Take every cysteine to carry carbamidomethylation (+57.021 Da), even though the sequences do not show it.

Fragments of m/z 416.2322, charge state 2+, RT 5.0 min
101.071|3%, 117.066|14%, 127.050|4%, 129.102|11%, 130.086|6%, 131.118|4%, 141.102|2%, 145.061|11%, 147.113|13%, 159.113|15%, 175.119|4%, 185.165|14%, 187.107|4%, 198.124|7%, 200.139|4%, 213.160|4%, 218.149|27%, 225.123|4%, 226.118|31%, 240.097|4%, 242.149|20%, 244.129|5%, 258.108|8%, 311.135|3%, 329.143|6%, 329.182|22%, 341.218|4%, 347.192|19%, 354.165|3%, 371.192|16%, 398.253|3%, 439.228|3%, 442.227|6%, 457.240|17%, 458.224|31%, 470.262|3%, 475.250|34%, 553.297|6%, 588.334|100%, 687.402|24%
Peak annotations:
101.071,Q immonium
117.066,a2
127.050,b2-H2O
129.102,y1-H2O
130.086,y1-NH3
145.061,b2
147.113,y1
159.113,internal SV-CO
185.165,internal VL-CO
187.107,internal SV
200.139,y2-H2O
213.160,internal VL
218.149,y2
226.118,b3-H2O
240.097,internal QE-H2O
242.149,internal LQ
244.129,b3
258.108,internal QE
311.135,internal QEA-H2O
329.143,internal QEA
329.182,y3-H2O
341.218,internal VLQ
347.192,y3
371.192,internal LQE
442.227,internal LQEA
457.240,y4-H2O
458.224,y4-NH3
470.262,internal VLQE
475.250,y4
588.334,y5
687.402,y6
Proposed peptide: GSVLQEAK - 0.99
Theoretical neutral mass: 830.4498 Da
Share of listed intensity explained: 93%
Backbone bonds with an ion: 6 of 7
Measured neutral mass: 830.450 Da
Order not fixed by the main ion series: G1-S2

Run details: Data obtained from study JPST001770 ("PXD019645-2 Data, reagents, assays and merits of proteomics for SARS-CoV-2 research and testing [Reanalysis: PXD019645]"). Proteolysis: trypsin. Instrument | Orbitrap Fusion Lumos.